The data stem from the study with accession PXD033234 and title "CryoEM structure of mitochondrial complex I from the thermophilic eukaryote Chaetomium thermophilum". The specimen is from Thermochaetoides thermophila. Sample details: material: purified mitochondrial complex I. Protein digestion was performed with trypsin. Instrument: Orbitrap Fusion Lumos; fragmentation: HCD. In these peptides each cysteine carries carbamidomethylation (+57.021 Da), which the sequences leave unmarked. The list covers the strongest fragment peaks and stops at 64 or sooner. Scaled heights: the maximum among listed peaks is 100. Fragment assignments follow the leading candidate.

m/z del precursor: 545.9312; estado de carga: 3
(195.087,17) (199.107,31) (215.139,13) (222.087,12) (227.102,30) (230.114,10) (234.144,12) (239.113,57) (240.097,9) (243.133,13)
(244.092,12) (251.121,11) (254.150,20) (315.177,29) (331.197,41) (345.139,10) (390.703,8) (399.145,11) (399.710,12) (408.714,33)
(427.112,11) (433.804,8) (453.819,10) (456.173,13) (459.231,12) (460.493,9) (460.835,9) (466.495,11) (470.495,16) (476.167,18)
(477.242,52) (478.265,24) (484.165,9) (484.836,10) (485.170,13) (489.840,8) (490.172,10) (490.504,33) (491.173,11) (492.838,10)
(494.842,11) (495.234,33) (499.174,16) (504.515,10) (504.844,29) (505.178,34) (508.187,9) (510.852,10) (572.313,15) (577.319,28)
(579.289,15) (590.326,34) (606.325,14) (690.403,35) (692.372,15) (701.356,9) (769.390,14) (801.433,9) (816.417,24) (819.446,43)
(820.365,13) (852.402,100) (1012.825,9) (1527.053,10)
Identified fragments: 477.242 [y5], 590.326 [y6], 816.417 [y8], 408.714 [y8²⁺], 508.187 [b4], 820.365 [b8], 315.177 [y3-H2O], 459.231 [y5-H2O], 572.313 [y6-H2O], 701.356 [y7-H2O], 399.710 [y8-H2O²⁺], 490.172 [b4-H2O], 251.121 [a2]
Best hit: FMNDIAGAPELGSTGR
Confidence: high, 90%
Modifications: none
Chemical formula: C69H110N20O24S
Theoretical neutral mass: 1634.7723 Da
Error: -0.3 ppm
Bonds covered: 4 of 15
Protein's organism: Chaetomium thermophilum